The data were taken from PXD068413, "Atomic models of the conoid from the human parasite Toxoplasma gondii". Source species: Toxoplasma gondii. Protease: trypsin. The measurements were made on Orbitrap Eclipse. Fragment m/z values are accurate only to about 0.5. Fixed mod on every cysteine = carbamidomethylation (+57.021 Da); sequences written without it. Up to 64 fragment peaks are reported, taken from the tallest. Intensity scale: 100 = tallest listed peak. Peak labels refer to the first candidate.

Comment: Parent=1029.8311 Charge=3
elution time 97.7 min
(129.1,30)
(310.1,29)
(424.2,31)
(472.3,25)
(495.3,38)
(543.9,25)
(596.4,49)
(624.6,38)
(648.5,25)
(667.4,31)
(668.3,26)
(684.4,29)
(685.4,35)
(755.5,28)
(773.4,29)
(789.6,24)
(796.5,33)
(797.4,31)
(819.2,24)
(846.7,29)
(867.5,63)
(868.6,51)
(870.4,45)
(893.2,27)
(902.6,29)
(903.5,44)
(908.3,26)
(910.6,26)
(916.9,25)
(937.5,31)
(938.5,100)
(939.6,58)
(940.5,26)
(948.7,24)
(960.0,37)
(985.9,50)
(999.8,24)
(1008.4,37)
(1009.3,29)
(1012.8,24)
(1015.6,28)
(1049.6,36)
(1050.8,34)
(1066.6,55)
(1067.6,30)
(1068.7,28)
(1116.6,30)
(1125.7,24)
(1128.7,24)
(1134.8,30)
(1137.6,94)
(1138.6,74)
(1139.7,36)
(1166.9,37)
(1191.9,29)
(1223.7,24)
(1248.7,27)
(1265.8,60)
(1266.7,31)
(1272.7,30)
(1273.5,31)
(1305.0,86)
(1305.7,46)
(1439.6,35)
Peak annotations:
ion	m/z
y1-H2O	129.1
y3	424.2
b4	472.3
y4	495.3
y5	596.4
y6	667.4
b6	684.4
b7	755.5
y7	796.5
y15-H2O++	819.2
b15-H2O++	846.7
y8	867.5
b8	902.6
y9	938.5
y9 M+1	939.6
b9	1015.6
y10	1066.6
y10 M+1	1067.6
b10	1116.6
y11	1137.6
y11 M+1	1138.6
y12-NH3	1248.7
y12	1265.8
y12 M+1	1266.7
Candidate: VKEDVIAM[Oxidation]LTSETEM[Oxidation]LQAQAAEATANYK
P(correct): 99%
PTMs: oxidation on M8 and oxidation on M15; Chemical formula: C130H215N33O49S2; Monoisotopic mass: 3086.4788 Da; Mass error: -2.4 ppm; Explained intensity: 44%; Species: Toxoplasma gondii; Precursor neutral mass: 3086.471 Da; Order taken from the database: V1-D4, V5-I6, S11-L16, N26-K28